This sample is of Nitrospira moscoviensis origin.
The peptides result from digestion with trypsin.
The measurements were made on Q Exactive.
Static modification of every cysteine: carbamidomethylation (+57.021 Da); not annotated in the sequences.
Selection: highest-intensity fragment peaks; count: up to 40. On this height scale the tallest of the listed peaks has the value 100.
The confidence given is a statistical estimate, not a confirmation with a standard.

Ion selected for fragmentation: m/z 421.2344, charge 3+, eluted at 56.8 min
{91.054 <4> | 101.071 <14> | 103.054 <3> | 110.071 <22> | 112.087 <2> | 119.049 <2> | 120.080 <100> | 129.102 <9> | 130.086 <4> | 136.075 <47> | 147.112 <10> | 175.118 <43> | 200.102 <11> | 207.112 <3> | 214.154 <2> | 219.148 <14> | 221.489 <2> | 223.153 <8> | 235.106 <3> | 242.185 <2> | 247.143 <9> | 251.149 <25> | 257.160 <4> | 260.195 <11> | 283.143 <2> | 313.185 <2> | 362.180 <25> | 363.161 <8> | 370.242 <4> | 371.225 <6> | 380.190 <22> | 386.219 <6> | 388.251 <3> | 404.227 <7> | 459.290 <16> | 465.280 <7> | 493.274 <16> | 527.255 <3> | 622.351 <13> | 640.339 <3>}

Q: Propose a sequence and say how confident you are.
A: HLEIFYAQLK [99%]

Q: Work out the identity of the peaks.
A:
imm. Q 101.071
imm. H 110.071
imm. F 120.080
y1-H2O 129.102
y1-NH3 130.086
imm. Y 136.075
y1 147.112
internal-AQ 200.102
internal-YA-CO 207.112
a2 223.153
internal-YA 235.106
y2-H2O 242.185
b4^2 247.143
b2 251.149
y2 260.195
internal-AQL 313.185
b3-H2O 362.180
internal-YAQ 363.161
y3-H2O 370.242
y3-NH3 371.225
b3 380.190
y3 388.251
y4 459.290
a4 465.280
b4 493.274
y5 622.351
b5 640.339

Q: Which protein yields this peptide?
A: Uncharacterized protein (NITMOv2_0428, A0A0K2G7L1), residues 22 to 31.

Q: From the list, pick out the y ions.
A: y1, y2, y3, y4 and y5.

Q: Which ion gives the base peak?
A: Ion: imm. F. m/z: 120.080. Corresponds to the immonium ion of phenylalanine.